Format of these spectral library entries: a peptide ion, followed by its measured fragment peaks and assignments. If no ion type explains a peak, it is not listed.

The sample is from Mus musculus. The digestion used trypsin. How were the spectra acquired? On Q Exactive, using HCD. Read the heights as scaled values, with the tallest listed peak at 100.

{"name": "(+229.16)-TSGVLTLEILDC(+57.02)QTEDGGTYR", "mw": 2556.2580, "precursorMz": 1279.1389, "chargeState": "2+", "mz": [136.076, 158.092, 175.119, 230.170, 303.223, 321.156, 331.218, 390.255, 418.250, 447.277, 457.263, 475.272, 546.345, 553.273, 574.340, 668.301, 687.424, 770.462, 788.470, 901.552, 1030.600, 1186.476], "rel_int": [8, 5, 12, 100, 7, 3, 15, 4, 12, 4, 5, 32, 23, 50, 33, 3, 15, 5, 9, 4, 9, 7], "ann": ["imm. Y", "y1-NH3", "y1", "cleaved tag", "a1", "y2-NH3", "b1", "a2", "b2", "a3", "b3-H2O", "b3", "a4", "y5", "b4", "y6", "b5", "b6-H2O", "b6", "b7", "b8", "y10"]}
Probability: 0.99

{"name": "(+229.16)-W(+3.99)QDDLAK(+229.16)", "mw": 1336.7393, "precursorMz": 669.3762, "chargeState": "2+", "mz": [101.072, 230.170, 376.276, 420.245, 447.313, 520.309, 548.304, 560.397, 660.871, 663.331, 675.424, 778.357, 790.452, 891.441, 900.499, 901.487, 918.510, 962.480], "rel_int": [3, 100, 48, 41, 31, 6, 14, 47, 4, 36, 27, 53, 8, 16, 3, 6, 7, 10], "ann": ["imm. Q", "cleaved tag", "y1", "b1", "y2", "a2", "b2", "y3", "precursor-NH3++", "b3", "y4", "b4", "y5", "b5", "y6-H2O", "y6-NH3", "y6", "b6"]}
Probability: 0.90

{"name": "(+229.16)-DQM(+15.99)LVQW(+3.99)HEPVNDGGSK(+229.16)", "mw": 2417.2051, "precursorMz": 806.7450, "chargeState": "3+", "mz": [110.072, 169.134, 197.129, 228.135, 230.171, 239.114, 249.099, 267.109, 328.141, 345.197, 376.276, 439.173, 445.263, 457.184, 463.308, 473.256, 520.330, 556.294, 577.352, 620.291, 635.315, 635.817, 669.378, 692.378, 705.381, 733.375, 768.447, 789.398, 832.445, 896.505, 905.490, 960.503, 984.540, 985.520, 1002.543, 1086.580, 1113.571, 1150.579], "rel_int": [73, 22, 11, 6, 52, 9, 16, 15, 8, 20, 26, 5, 7, 6, 14, 25, 15, 25, 100, 20, 7, 9, 43, 19, 6, 23, 33, 6, 18, 26, 7, 10, 7, 5, 66, 16, 5, 9], "ann": ["imm. H", "int(PV-CO)", "int(PV)", "int(VQ)", "cleaved tag", "int(HE-CO)", "int(HE-H2O)", "int(HE)", "int(W(+3.99)H)", "b1", "y1", "int(W(+3.99)HE-H2O)", "a2", "int(W(+3.99)HE)", "y2", "b2", "y3", "b3-CH4SO", "y4", "b3", "b8-H2O++", "b8-H2O++ isotope", "b4-CH4SO", "y5", "a4", "b4", "b5-CH4SO", "y6-NH3", "b5", "b6-CH4SO", "y7", "b6", "y8-H2O", "y8-NH3", "y8", "b7-CH4SO", "y9-H2O", "b7"]}
Probability: 0.90

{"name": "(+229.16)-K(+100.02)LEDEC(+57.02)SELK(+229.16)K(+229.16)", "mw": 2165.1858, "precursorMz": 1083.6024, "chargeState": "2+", "mz": [230.170, 376.276, 443.355, 458.282, 471.351, 543.371, 571.366, 600.391, 672.415, 676.388, 700.409, 733.533, 815.436, 846.618, 854.960, 895.965, 896.468, 944.477, 975.662, 1062.697, 1074.596, 1075.096, 1222.727, 1320.588, 1333.762, 1351.769, 1466.791, 1595.827, 1596.843, 1708.918], "rel_int": [100, 34, 2, 46, 5, 5, 13, 4, 6, 11, 15, 17, 49, 21, 4, 6, 10, 7, 5, 6, 5, 11, 7, 7, 4, 19, 8, 2, 3, 4], "ann": ["cleaved tag", "y1", "int(LK(+229.16)-CO)", "b1", "int(LK(+229.16))", "a2", "b2", "int(ELK(+229.16))", "a3", "y7++", "b3", "y2", "b4", "y3", "y10++", "b10++", "b10++ isotope", "b5", "y4", "y5", "precursor-H2O++", "precursor-NH3++", "y6", "b8", "y7-H2O", "y7", "y8", "y9", "y9 isotope", "y10"]}
Probability: 0.90